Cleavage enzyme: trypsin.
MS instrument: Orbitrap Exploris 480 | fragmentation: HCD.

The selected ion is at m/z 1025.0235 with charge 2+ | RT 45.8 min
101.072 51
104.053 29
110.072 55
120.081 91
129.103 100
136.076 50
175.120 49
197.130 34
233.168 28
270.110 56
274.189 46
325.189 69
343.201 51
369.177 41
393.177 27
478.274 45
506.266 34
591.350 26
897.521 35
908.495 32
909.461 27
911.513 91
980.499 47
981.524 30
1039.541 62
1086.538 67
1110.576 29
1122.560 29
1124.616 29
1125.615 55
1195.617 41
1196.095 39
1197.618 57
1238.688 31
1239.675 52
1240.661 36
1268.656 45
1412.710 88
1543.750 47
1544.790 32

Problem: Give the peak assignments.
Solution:
| m/z | ion |
|---|---|
| 478.274 | y(4)+ |
| 591.350 | y(5)+ +L |
| 1039.541 | y(9)+ |
| 1110.576 | y(10)+ +A |
| 1197.618 | y(11)+ +S |
| 1268.656 | y(12)+ +A |
| 1412.710 | y(14)+ +GS |
| 1543.750 | y(15)+ +M |
| 343.201 | b(3)+ +ITQ |
| 506.266 | b(4)+ +Y |
| 129.103 | y(1)-H2O+ |
| 197.130 | b(2)-H2O+ |
| 325.189 | b(3)-H2O+ |
| 393.177 | int. TQY |
| 101.072 | imm. Q |
| 104.053 | imm. M |
| 136.076 | imm. Y |

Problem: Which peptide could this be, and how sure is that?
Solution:
* ITQYMGSASAYDAVLSMIK (confidence 90%)

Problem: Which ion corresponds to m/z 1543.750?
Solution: m/z 1543.750 corresponds to y(15)+, i.e. the last 15 residues (MGSASAYDAVLSMIK), charge 1+.

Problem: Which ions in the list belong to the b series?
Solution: b3 and b4.

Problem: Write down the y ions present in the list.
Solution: y4, y5, y9, y10, y11, y12, y14 and y15.